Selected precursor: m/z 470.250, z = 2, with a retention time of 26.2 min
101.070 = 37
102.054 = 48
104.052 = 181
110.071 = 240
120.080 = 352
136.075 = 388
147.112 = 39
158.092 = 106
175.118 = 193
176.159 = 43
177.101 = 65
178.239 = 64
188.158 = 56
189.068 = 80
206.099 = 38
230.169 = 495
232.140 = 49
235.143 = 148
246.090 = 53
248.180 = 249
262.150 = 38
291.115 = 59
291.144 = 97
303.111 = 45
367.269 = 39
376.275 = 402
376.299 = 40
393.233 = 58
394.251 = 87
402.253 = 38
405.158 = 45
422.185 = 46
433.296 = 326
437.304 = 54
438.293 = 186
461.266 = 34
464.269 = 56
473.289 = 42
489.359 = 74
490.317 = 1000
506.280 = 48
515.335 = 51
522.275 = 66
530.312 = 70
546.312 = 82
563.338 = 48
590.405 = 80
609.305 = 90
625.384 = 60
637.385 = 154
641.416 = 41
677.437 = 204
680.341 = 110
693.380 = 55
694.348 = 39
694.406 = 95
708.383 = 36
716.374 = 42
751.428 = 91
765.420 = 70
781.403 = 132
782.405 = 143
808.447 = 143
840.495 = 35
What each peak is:
- y3, 490.317
- whole tag, 230.169
- y1, 376.275
- imm. F, 120.080
- y2, 433.296
- imm. M, 104.052
- y4, 637.385
- y7, 808.447
- y5, 694.406
- y6, 751.428
- b2, 189.068
- b3, 246.090
- b4, 303.111
- y3-NH3, 473.289
Peptide call: MGGGFGGK(tmt) (confidence 99%)
Mods: a TMT 6/10/11-plex tag on K8
Chemical formula: C38[13C]4H67N10[15N]O11S
Calculated monoisotopic mass: 938.4847 Da
Intensity explained: 45%
Cleavages seen: 7 of 7
Protein's organism: Felis catus
Neutral mass: 938.485 Da
Order taken from the database: none

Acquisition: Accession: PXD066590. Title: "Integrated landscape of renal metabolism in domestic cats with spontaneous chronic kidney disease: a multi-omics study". Species sampled: Felis catus. Sample details: material: kidney cortex. Cleaved with trypsin. The data come from Orbitrap Fusion Lumos.